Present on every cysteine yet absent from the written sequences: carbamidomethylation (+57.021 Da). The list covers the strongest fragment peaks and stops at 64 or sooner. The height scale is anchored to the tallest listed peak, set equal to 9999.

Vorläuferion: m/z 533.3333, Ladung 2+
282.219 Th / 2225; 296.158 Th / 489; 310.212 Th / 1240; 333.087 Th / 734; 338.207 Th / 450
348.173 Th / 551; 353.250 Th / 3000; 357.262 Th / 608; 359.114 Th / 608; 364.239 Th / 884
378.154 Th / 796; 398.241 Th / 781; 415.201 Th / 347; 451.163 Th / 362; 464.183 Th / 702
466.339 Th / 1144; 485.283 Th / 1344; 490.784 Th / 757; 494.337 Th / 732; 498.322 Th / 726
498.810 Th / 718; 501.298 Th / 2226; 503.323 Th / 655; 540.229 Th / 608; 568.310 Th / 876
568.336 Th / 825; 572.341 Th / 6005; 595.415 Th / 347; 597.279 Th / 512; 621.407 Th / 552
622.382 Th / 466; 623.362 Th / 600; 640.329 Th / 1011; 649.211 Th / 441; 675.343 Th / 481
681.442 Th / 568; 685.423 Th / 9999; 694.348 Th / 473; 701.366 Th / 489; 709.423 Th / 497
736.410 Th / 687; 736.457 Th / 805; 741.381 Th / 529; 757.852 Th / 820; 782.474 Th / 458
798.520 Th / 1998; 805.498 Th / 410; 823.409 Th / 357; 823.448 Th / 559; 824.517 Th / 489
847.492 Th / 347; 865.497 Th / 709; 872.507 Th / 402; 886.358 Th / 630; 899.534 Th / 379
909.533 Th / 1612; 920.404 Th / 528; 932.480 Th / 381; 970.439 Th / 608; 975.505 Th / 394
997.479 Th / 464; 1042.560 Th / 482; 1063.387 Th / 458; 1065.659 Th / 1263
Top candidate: ALT[Dehydrated]LIAGSPLK
Match confidence: 0.85
Other possibilities: other [0.15]
Modifications: dehydration on T3 | Theoretical neutral mass: 1064.6594 Da | Error: -6.9 ppm | Cleavages seen: 6 of 10 | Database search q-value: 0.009 | Protein match: Cullin-associated NEDD8-dissociated protein 1 (Cand1, Q6ZQ38) | Observed mass: 1064.652 Da | Residues whose order the peaks leave open: A1-T3, P9-K11
Identified fragments:
282.219 Th / 2225 "unassigned"; 296.158 Th / 489 "unassigned"; 310.212 Th / 1240 "internal-LT[Dehydrated]L"; 333.087 Th / 734 "unassigned"; 338.207 Th / 450 "unassigned"
348.173 Th / 551 "unassigned"; 353.250 Th / 3000 "unassigned"; 357.262 Th / 608 "unassigned"; 359.114 Th / 608 "unassigned"; 364.239 Th / 884 "unassigned"
378.154 Th / 796 "unassigned"; 398.241 Th / 781 "unassigned"; 415.201 Th / 347 "unassigned"; 451.163 Th / 362 "unassigned"; 464.183 Th / 702 "unassigned"
466.339 Th / 1144 "a5"; 485.283 Th / 1344 "unassigned"; 490.784 Th / 757 "unassigned"; 494.337 Th / 732 "b5"; 498.322 Th / 726 "unassigned"
498.810 Th / 718 "unassigned"; 501.298 Th / 2226 "y5"; 503.323 Th / 655 "unassigned"; 540.229 Th / 608 "unassigned"; 568.310 Th / 876 "unassigned"
568.336 Th / 825 "unassigned"; 572.341 Th / 6005 "y6"; 595.415 Th / 347 "unassigned"; 597.279 Th / 512 "unassigned"; 621.407 Th / 552 "unassigned"
622.382 Th / 466 "b7"; 623.362 Th / 600 "unassigned"; 640.329 Th / 1011 "unassigned"; 649.211 Th / 441 "unassigned"; 675.343 Th / 481 "unassigned"
681.442 Th / 568 "unassigned"; 685.423 Th / 9999 "y7"; 694.348 Th / 473 "unassigned"; 701.366 Th / 489 "unassigned"; 709.423 Th / 497 "b8"
736.410 Th / 687 "unassigned"; 736.457 Th / 805 "unassigned"; 741.381 Th / 529 "unassigned"; 757.852 Th / 820 "unassigned"; 782.474 Th / 458 "unassigned"
798.520 Th / 1998 "y8"; 805.498 Th / 410 "unassigned"; 823.409 Th / 357 "unassigned"; 823.448 Th / 559 "unassigned"; 824.517 Th / 489 "unassigned"
847.492 Th / 347 "unassigned"; 865.497 Th / 709 "unassigned"; 872.507 Th / 402 "unassigned"; 886.358 Th / 630 "unassigned"; 899.534 Th / 379 "unassigned"
909.533 Th / 1612 "unassigned"; 920.404 Th / 528 "unassigned"; 932.480 Th / 381 "unassigned"; 970.439 Th / 608 "unassigned"; 975.505 Th / 394 "unassigned"
997.479 Th / 464 "unassigned"; 1042.560 Th / 482 "unassigned"; 1063.387 Th / 458 "unassigned"; 1065.659 Th / 1263 "precursor"

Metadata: organism=Mus musculus. Sample details: material: sperm from caudal epididymis; time: 8 weeks old; multiplexed genotypes: Tmem232 knockout and wild type. Protease for the digest: trypsin. The instrument was timsTOF Pro. Processing: isotope clusters collapsed and converted to charge 1; other peaks left as measured.